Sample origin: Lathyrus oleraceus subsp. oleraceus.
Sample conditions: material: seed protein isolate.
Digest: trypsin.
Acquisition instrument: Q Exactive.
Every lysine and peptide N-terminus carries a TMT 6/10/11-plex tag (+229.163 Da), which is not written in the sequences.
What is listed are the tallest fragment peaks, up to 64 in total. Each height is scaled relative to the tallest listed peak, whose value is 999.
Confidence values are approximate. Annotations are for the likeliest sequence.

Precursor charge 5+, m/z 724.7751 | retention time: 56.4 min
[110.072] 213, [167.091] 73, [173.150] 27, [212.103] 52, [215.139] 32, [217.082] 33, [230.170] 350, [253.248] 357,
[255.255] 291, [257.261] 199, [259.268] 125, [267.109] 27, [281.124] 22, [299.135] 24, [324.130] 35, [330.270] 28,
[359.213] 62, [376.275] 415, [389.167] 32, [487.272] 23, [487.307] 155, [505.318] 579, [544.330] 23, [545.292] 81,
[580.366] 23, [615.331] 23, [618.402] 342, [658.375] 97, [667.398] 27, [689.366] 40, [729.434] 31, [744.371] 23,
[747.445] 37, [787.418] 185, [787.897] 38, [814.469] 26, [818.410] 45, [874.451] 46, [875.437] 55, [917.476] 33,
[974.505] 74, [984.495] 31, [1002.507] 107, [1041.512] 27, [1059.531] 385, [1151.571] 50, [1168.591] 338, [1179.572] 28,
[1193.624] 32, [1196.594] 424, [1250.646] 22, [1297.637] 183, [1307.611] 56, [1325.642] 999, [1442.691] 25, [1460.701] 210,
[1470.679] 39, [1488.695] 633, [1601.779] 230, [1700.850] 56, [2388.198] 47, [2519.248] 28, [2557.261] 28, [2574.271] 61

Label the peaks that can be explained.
{"y1": 376.275, "y2": 505.318, "y3": 618.402, "y4": 747.445, "b1": 359.213, "b2": 545.292, "b3": 658.375, "b4": 787.418, "b5": 874.451, "b6": 1002.507, "b7": 1059.531, "b8": 1196.594, "b9": 1325.642, "b10": 1488.695, "b11": 1601.779, "b12": 1700.850, "y2-H2O": 487.307, "y4-H2O": 729.434, "b6-H2O": 984.495, "b7-H2O": 1041.512, "b8-NH3": 1179.572, "b9-H2O": 1307.611, "b10-H2O": 1470.679, "b18-H2O": 2557.261, "a8": 1168.591, "a9": 1297.637, "a10": 1460.701, "internal-PN": 212.103, "internal-ES": 217.082, "internal-HE": 267.109, "internal-PNS-H2O": 281.124, "internal-PNS": 299.135, "internal-GHE": 324.130, "internal-KEG": 544.330, "internal-TDDK": 689.366, "imm. H": 110.072, "cleaved tag": 230.170}

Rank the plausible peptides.
EWLESQGHEYIVTDDKEGPNSELEK - 99%

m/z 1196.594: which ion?
Assignment for m/z 1196.594: b8, i.e. the first 8 residues (EWLESQGH), charge 1+.

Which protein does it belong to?
Formate dehydrogenase, mitochondrial (KIW84_011478, A0A9D5BF11, Pisum sativum), residues 59 to 83.

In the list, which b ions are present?
b1, b2, b3, b4, b5, b6, b7, b8, b9, b10, b11 and b12.

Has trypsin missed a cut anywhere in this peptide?
After K16; 1 in total.